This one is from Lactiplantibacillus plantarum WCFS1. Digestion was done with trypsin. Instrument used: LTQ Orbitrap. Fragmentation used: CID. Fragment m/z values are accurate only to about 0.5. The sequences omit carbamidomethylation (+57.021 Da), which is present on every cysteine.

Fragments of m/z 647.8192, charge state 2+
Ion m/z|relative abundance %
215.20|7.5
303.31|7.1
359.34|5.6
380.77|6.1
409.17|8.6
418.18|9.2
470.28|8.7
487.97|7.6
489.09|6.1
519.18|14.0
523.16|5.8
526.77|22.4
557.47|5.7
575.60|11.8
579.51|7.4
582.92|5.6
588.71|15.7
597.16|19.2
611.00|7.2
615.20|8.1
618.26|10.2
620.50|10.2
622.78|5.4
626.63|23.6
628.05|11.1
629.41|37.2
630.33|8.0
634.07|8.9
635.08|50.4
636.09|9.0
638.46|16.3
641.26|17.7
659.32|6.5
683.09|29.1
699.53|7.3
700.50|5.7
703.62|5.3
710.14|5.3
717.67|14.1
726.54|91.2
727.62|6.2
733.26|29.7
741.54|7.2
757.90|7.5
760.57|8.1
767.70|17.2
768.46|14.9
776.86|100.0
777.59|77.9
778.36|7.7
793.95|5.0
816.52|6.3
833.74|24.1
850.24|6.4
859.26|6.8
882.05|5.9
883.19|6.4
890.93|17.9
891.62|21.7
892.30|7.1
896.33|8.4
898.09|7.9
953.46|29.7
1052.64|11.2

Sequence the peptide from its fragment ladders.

The 2+ precursor ion, m/z 647.8192, has neutral mass 1293.624 Da.

y ladder, starting at 19.018 for water plus a proton, read from the C-terminus:
y2 303.31: +284.29 = perhaps F + H, or H + M(+15.99), or K/Q + R (order unknown)
y3 418.18: +114.87 = D
y4 519.18: +101.00 = T
y5 618.26: +99.08 = V
y6 733.26: +115.00 = D
y7 896.33: +163.07 = Y
y8 953.46: +57.13 = G
y9 1052.64: +99.18 = V
Gap between the last y ion and the whole peptide (MH+): 241.99 = perhaps E + L/I, or K/Q + N (order unknown)

Result: [241.99]VGYDVTD[284.29], incomplete where a mass is shown.

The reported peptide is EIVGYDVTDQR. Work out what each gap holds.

EI weighs 242.127, for the gap of 241.99.
QR weighs 284.160, for the gap of 284.29.
The whole peptide comes to 1293.620 Da, against 1293.624 measured.

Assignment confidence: 0.99
Peak labels:
215.20,a2
303.31,y2
418.18,y3
519.18,y4
526.77,y9^2
618.26,y5
659.32,b6-18
733.26,y6
896.33,y7
953.46,y8
1052.64,y9